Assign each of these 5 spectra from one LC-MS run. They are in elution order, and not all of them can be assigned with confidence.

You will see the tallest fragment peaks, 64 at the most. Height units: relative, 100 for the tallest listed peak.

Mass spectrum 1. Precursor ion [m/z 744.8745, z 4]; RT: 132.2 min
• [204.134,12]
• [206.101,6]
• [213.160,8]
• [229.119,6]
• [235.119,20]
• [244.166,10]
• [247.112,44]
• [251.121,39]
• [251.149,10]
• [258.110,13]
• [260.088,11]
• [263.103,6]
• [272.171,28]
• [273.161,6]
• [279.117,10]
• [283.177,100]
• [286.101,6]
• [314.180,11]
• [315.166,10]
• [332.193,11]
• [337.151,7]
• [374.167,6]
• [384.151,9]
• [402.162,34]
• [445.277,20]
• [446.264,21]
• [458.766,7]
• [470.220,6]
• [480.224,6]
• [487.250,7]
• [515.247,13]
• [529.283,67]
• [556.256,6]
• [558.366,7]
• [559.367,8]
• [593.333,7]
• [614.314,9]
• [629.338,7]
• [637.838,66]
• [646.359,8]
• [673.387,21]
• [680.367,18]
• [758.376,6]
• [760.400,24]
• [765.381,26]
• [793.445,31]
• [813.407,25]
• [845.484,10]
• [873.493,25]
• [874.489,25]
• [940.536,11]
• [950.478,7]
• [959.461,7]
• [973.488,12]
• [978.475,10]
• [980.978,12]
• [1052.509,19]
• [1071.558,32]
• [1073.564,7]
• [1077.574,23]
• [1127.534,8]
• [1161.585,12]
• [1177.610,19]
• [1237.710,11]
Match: KFIQENIFGIC(+57.02)PHMTEDNKDLIQGK picked at isotope +1, moderate, 80% / KFIQENIFGIC(+57.02)PHMTEDN(+0.98)KDLIQGK, very weak, 10%
Protein match: Protein disulfide-isomerase A3 (PDIA3, P30101) | Protein positions: 234-258 | Neutral mass: 2975.469 Da (M+1 peak)
Peaks accounted for under the best match:
204.13  y2+
332.19  y3+
445.28  y4+
558.37  y5+
673.39  y6+
813.41  y14++
978.48  y17++
646.36  b5+
760.40  b6+
873.49  b7+
1077.57  b9+
314.18  y3-H2O+
315.17  y3-NH3+
629.34  b5-NH3+
845.48  a7+
559.37  y5+ M+1
874.49  b7+ M+1

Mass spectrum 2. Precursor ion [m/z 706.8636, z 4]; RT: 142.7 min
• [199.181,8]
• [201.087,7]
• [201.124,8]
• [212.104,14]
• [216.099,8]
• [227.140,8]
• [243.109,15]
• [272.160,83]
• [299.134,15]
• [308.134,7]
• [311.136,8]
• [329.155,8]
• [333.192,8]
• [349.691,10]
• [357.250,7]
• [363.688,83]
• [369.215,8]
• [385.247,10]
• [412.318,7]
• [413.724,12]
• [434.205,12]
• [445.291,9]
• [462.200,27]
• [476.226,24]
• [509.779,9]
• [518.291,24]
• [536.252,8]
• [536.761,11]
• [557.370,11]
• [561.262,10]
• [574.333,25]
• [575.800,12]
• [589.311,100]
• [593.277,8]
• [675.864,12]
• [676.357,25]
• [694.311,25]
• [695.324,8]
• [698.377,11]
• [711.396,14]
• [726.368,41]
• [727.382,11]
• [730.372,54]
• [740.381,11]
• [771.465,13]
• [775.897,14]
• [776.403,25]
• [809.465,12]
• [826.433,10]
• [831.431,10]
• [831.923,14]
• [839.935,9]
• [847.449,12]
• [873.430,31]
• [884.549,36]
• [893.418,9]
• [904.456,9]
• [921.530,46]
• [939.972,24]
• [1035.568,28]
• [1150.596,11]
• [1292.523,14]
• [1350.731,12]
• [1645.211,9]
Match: TGLIPSNYVAEQAESIDNPLHEAAKR picked at isotope +1, strong, 85%
Monoisotopic mass: 2822.4199 Da | Backbone bonds with an ion: 14 of 25 | Protein match: Osteoclast-stimulating factor 1 (OSTF1, Q92882) | Protein positions: 58-83 | Neutral mass: 2823.425 Da (M+1 peak) | Order not shown by the fragments: T1-L3, P5-V9, S15-I16, P19-L20, A23-R26
Peaks accounted for:
445.29  y4+
574.33  y5+
711.40  y6+
921.53  y8+
1035.57  y9+
518.29  y9++
1150.60  y10+
575.80  y10++
1350.73  y12+
675.86  y12++
740.38  y13++
775.90  y14++
839.94  y15++
904.46  y16++
939.97  y17++
272.16  b3+
385.25  b4+
509.78  y9-NH3++
831.43  y15-NH3++
357.25  a4+
299.13  int PSN
462.20  int PSNY
776.40  y14++ M+1

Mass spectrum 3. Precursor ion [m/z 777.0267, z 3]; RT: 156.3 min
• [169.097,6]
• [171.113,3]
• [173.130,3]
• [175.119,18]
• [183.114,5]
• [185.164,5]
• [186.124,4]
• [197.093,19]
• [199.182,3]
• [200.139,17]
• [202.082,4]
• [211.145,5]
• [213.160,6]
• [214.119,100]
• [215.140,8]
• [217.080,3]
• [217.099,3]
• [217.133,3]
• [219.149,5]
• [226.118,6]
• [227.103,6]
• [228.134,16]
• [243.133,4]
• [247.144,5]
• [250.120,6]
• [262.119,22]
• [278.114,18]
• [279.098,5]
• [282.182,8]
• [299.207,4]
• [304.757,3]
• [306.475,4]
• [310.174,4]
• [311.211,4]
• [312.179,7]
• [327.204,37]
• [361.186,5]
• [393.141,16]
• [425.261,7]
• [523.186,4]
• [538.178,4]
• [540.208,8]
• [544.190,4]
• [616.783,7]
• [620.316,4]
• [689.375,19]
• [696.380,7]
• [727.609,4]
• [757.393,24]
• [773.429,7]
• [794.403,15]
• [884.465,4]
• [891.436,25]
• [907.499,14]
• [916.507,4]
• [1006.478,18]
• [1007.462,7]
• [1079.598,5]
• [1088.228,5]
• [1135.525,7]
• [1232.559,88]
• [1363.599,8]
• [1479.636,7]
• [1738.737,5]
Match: VNIVFNYDMPEDSDTYLHR picked at isotope +1, strong, 90%
Monoisotopic mass: 2327.0528 Da | Backbone bonds with an ion: 9 of 18 | Protein match: ATP-dependent RNA helicase DDX39A (DDX39A, O00148) | Protein positions: 355-373 | Neutral mass: 2328.058 Da (M+1 peak) | Order not shown by the fragments: V1-N2, V4-D8, P10-D12, S13-D14, T15-Y16
Peaks accounted for:
175.12  y1+
312.18  y2+
425.26  y3+
689.38  y5+
891.44  y7+
1232.56  y10+
616.78  y10++
1363.60  y11+
214.12  b2+
327.20  b3+
197.09  b2-NH3+
310.17  b3-NH3+
186.12  a2+
299.21  a3+
185.16  int IV-CO
200.14  int NI-CO
213.16  int IV
217.08  int DT
219.15  int VF-CO
227.10  int PE
228.13  int NI
247.14  int VF
250.12  int NY-CO
262.12  int FN
278.11  int NY
279.10  int YD
361.19  int VFN
393.14  int NYD
540.21  int FNYD
544.19  int PEDSD

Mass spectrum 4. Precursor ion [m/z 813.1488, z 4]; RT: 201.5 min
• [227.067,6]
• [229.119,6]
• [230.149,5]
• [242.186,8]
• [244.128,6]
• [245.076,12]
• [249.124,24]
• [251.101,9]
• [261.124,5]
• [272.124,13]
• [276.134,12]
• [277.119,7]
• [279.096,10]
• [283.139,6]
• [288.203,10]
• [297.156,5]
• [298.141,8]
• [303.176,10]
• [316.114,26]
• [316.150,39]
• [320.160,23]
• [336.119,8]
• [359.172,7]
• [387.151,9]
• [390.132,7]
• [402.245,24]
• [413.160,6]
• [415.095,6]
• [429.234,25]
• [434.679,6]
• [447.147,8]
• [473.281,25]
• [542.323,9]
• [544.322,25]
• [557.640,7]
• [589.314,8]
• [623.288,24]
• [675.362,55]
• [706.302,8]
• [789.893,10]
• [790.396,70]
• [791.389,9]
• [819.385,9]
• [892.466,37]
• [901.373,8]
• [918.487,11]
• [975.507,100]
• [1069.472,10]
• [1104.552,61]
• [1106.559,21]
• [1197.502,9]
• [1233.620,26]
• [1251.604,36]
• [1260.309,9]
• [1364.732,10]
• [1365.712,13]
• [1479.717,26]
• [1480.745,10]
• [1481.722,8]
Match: AAEDYGVIKTDMFQTVDLFEGKDMAAVQR picked at isotope +1, strong, 90%
Monoisotopic mass: 3247.5530 Da | Backbone bonds with an ion: 16 of 28 | Protein match: Transgelin (TAGLN, Q01995) | Protein positions: 100-128 | Neutral mass: 3248.566 Da (M+1 peak) | Order not shown by the fragments: A1-E3, Y5-V7, K9-T15, D17-L18, Q28-R29
Peaks accounted for:
303.18  y2+
402.25  y3+
473.28  y4+
544.32  y5+
675.36  y6+
790.40  y7+
918.49  y8+
975.51  y9+
1104.55  y10+
1251.60  y11+
1479.72  y13+
789.89  y14++
272.12  b3+
387.15  b4+
706.30  b7+
819.39  b8+
1233.62  y11-H2O+
244.13  a3+
791.39  a8+
227.07  int ED-H2O
229.12  int DL
230.15  int KT
242.19  int IK
245.08  int ED
249.12  int FE-CO
251.10  int DY-CO
276.13  int FQ
277.12  int FE
279.10  int DY
298.14  int TVD-H2O
316.11  int AED
316.15  int TVD
320.16  int YGV
336.12  int DYG
429.23  int TVDL

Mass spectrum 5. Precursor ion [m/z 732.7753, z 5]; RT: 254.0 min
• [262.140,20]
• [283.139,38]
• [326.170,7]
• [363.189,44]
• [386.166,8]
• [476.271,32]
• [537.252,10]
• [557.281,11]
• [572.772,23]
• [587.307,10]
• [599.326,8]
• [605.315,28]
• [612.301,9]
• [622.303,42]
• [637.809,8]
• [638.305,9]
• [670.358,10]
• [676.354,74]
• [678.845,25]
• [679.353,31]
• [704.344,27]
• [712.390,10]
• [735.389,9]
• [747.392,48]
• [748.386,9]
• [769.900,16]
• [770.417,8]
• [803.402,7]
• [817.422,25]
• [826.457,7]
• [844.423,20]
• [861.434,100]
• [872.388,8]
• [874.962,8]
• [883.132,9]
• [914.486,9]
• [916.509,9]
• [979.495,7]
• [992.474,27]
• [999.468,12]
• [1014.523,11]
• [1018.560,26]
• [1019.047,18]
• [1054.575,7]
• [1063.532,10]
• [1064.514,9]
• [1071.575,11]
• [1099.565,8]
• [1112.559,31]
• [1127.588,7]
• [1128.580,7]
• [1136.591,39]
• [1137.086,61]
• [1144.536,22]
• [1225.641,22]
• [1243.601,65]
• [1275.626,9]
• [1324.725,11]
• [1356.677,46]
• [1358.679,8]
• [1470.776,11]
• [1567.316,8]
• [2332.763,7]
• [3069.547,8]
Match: MLAEDELRDAVLLVFANKQDLPNAMNAAEITDK picked at isotope +1, weak, 45% / MLAEDELRDAVLLVFAN(+0.98)KQDLPNAMNAAEITDK, very weak, 20% / MLAEDELRDAVLLVFANKQDLPN(+0.98)AMNAAEITDK, very weak, 15% / MLAEDELRDAVLLVFANKQ(+0.98)DLPNAMNAAEITDK, very weak, 10%
Neutral mass: 3658.840 Da (M+1 peak)
Peaks accounted for under the best match:
262.14  y2+
363.19  y3+
476.27  y4+
605.32  y5+
676.35  y6+
747.39  y7+
861.43  y8+
992.47  y9+
637.81  y12++
537.25  b9++
1144.54  b10+
572.77  b10++
1243.60  b11+
622.30  b11++
1356.68  b12+
678.85  b12++
735.39  b13++
1136.59  b20++
1099.57  b30+++
587.31  y5-H2O+
1127.59  b20-H2O++
283.14  int PNA
326.17  int DLP
386.17  int NAAE
638.31  y12++ M+1
679.35  b12++ M+1
1137.09  b20++ M+1

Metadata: Biological source: Homo sapiens. Sample details: material: colon mucosa biopsy; clinical group: rheumatoid arthritis, gastrointestinal healthy; method: label-free LC-MS/MS, Q Exactive Plus, positive DDA. Protein cleavage by trypsin. Fragmented by HCD.